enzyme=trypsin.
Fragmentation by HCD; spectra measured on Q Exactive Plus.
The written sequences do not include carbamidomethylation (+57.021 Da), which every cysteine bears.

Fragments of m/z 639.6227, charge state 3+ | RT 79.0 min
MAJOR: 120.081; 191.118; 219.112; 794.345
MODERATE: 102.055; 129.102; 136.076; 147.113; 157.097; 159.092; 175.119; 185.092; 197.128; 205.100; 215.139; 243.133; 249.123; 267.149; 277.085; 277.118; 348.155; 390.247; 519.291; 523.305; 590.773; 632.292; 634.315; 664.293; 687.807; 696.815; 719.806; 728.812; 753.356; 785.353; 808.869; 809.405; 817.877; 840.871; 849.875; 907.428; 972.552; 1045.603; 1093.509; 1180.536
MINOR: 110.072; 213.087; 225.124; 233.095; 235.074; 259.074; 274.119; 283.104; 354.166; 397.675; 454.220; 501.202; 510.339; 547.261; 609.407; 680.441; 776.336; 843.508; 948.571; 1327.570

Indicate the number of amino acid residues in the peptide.
15 residues.

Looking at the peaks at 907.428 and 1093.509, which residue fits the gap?
The match is tryptophan (W): gap 186.081, residue mass 186.079.

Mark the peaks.
m/z 102.055: imm(E)
m/z 120.081: imm(F)
m/z 159.092: imm(W)
m/z 175.119: y1
m/z 191.118: a2
m/z 215.139: int. EL-CO
m/z 219.112: b2
m/z 225.124: int. EL-H2O
m/z 235.074: int. M[Oxidation]S
m/z 243.133: int. EL
m/z 249.123: int. FE-CO
m/z 259.074: int. EM[Oxidation]-H2O
m/z 274.119: int. SW
m/z 277.085: int. EM[Oxidation]
m/z 277.118: int. FE
m/z 348.155: b3
m/z 390.247: y3
m/z 397.675: y6(2+)
m/z 454.220: y7(2+)
m/z 519.291: y4
m/z 547.261: y8(2+)
m/z 590.773: y9(2+)
m/z 632.292: y10-CH4SO(2+)
m/z 634.315: y5
m/z 664.293: y10(2+)
m/z 696.815: y11-CH4SO(2+)
m/z 719.806: y11-H2O(2+)
m/z 728.812: y11(2+)
m/z 753.356: y12-CH4SO(2+)
m/z 776.336: y6-H2O
m/z 785.353: y12(2+)
m/z 794.345: y6
m/z 817.877: y13-CH4SO(2+)
m/z 840.871: y13-H2O(2+)
m/z 849.875: y13(2+)
m/z 907.428: y7
m/z 1093.509: y8
m/z 1180.536: y9
m/z 1327.570: y10

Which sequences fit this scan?
AFELEM[Oxidation]SWICDESKR
Confidence: 99%
Lower-ranked matches: none

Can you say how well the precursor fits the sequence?
The error is +1.0 ppm, given a calculated m/z of 639.6221.

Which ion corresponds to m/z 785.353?
The peak at m/z 785.353 comes from y12(2+), that is, the last 12 residues (LEMSWICDESKR), charge 2+.